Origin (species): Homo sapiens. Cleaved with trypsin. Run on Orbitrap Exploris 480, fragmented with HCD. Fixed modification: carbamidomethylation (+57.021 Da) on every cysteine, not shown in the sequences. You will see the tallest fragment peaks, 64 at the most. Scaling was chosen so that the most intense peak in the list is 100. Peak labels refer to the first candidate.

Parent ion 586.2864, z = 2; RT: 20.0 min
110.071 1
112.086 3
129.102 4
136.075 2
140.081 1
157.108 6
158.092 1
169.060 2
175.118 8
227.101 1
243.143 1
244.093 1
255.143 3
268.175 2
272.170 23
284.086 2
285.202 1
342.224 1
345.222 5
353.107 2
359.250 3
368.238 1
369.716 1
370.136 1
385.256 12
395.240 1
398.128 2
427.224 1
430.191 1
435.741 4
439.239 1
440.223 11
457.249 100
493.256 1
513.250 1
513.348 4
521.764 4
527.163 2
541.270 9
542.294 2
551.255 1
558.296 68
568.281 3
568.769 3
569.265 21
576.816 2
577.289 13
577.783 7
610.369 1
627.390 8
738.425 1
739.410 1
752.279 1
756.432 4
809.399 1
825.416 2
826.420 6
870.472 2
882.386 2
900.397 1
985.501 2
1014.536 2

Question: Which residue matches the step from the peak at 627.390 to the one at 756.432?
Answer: The peaks are 129.042 apart, matching glutamate (E) with residue mass 129.043.

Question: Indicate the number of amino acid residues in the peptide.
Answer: 10 residues long.

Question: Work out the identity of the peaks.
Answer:
- R-NH3 immonium, 112.086
- y1-H2O, 157.108
- y1-NH3, 158.092
- b2-H2O, 169.060
- y1, 175.118
- y2-NH3, 255.143
- y2, 272.170
- b3-H2O, 284.086
- y6-H2O++, 369.716
- y3, 385.256
- b4-H2O, 398.128
- y7-NH3++, 427.224
- y7++, 435.741
- y8++, 493.256
- y9-NH3++, 513.250
- y4, 513.348
- y9++, 521.764
- y5-NH3, 610.369
- y5, 627.390
- y6-H2O, 738.425
- y6-NH3, 739.410
- y6, 756.432
- y7, 870.472
- b8-H2O, 882.386
- b8, 900.397
- y8, 985.501

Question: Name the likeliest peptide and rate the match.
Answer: EGDNENKLPR, probability 0.99

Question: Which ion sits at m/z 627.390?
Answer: You are looking at y5 at m/z 627.390, which corresponds to the last 5 residues (NKLPR), charge 1+.